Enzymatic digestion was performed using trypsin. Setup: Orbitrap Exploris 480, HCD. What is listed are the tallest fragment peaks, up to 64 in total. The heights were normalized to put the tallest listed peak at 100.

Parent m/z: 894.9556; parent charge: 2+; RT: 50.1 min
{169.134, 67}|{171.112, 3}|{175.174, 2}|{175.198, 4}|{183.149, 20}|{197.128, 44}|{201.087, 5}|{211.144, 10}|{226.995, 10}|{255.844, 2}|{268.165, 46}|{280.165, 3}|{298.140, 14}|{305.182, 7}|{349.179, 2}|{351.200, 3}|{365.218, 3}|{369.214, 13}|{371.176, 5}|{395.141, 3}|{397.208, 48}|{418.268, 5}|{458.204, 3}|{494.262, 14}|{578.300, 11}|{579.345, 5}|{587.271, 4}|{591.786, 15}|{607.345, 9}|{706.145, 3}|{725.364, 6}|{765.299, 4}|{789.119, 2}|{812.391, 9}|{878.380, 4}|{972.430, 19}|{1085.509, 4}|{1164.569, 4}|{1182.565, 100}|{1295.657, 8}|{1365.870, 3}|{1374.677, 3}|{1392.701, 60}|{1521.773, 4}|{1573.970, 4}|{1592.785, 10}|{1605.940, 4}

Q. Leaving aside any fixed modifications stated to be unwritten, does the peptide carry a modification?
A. Yes, it has carbamidomethylation on C9 and carbamidomethylation on C12.

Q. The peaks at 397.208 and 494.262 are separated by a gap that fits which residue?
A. The spacing of 97.054 matches proline (P), whose residue mass is 97.053.

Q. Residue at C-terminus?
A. Lysine (K)

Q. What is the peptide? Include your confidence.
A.
1. PVAEPIPIC[+57.0215]SFC[+57.0215]LGTK: 0.99

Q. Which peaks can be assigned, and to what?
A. {"a2": 169.134, "int(VA)": 171.112, "int(PI-CO)": 183.149, "b2": 197.128, "int(AE)": 201.087, "int(PI)": 211.144, "b3": 268.165, "int(AEP)": 298.140, "y3": 305.182, "a4": 369.214, "int(PIC[+57.0215])": 371.176, "int(C[+57.0215]SF)": 395.141, "b4": 397.208, "y4": 418.268, "int(PIC[+57.0215]S)": 458.204, "b5": 494.262, "y5": 578.300, "y10++": 591.786, "b6": 607.345, "y6": 725.364, "y7": 812.391, "y8": 972.430, "y9": 1085.509, "y10": 1182.565, "y11": 1295.657, "y12": 1392.701, "y14": 1592.785}

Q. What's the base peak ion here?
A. m/z 1182.565 is labelled y10, which refers to the last 10 residues (PICSFCLGTK), charge 1+.

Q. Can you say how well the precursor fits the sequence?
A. m/z (calc) = 894.9548; error = +0.9 ppm.